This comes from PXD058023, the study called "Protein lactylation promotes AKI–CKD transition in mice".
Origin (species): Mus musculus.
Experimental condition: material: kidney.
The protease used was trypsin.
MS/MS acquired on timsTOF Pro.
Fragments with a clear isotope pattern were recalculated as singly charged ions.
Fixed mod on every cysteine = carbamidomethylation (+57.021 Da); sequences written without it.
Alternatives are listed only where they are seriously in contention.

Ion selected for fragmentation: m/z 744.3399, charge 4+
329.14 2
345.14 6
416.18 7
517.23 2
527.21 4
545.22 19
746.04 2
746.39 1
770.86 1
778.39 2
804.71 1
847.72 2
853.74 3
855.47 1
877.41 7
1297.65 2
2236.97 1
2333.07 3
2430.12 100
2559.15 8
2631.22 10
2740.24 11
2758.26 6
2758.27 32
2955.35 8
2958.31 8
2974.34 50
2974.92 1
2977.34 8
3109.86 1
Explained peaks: 855.47 (y6), 1297.65 (y10), 770.86 (y13^2 +AGD), 2333.07 (y21), 2430.12 (y22 +P), 2559.15 (y23 +E), 853.74 (y23^3), 877.41 (y24^3 +A), 2758.26 (y25 +Q), 345.14 (b3 +SEQ), 416.18 (b4 +A), 545.22 (b5 +E), 2740.24 (y25-H2O), 527.21 (b5-H2O), 517.23 (a5), 2974.34 (prec), 329.14 (internal EQA)
Leading candidate: SEQAEPPAAADTHEAGDQNEAEK[+86.0368]SHLR [long shot, 35%]